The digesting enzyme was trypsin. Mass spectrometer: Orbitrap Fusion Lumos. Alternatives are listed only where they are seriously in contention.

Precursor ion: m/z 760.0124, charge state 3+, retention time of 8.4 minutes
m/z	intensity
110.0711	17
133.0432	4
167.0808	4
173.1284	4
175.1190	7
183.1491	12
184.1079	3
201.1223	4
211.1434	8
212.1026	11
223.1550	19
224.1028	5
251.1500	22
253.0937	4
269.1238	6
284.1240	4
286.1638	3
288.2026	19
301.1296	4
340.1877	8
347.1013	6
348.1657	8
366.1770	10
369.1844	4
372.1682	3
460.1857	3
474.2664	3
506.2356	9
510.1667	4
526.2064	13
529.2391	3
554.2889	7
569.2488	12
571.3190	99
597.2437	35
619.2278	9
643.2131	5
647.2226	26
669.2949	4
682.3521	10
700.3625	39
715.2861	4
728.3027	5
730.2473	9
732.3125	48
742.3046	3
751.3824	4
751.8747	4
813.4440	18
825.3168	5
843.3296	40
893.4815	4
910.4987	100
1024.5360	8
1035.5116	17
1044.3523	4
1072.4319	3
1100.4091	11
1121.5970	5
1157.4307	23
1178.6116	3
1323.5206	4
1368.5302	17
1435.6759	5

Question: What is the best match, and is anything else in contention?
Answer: LSC[Carbamidomethyl]TEHDPC[Carbamidomethyl]GPNPLEPGEIR
Confidence: secure, 99%
Other possibilities: none in contention

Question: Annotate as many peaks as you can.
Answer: imm H at 110.0711; imm C(cam) at 133.0432; a2+ at 173.1284; y1+ at 175.1190; PL-CO internal at 183.1491; PN-CO internal at 184.1079; b2+ at 201.1223; PL internal at 211.1434; PN internal at 212.1026; HD internal at 253.0937; GPN internal at 269.1238; EPG internal at 284.1240; y5++ at 286.1638; y2+ at 288.2026; PLE internal at 340.1877; GPNP internal at 366.1770; y4+ at 474.2664; PC[Carbamidomethyl]GPN internal at 526.2064; y5-NH3+ at 554.2889; y5+ at 571.3190; y6-H2O+ at 682.3521; y6+ at 700.3625; b6+ at 728.3027; y7+ at 813.4440; b7-H2O+ at 825.3168; b7+ at 843.3296; y8-NH3+ at 893.4815; y8+ at 910.4987; y9+ at 1024.5360; b9+ at 1100.4091; y10+ at 1121.5970; b10+ at 1157.4307; y11+ at 1178.6116; b12+ at 1368.5302

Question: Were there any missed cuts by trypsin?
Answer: The peptide contains none.

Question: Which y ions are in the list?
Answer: y1, y2, y4, y5, y6, y7, y8, y9, y10 and y11.

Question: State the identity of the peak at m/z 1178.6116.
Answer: That peak, m/z 1178.6116, is y11+: the last 11 residues (GPNPLEPGEIR), charge 1+.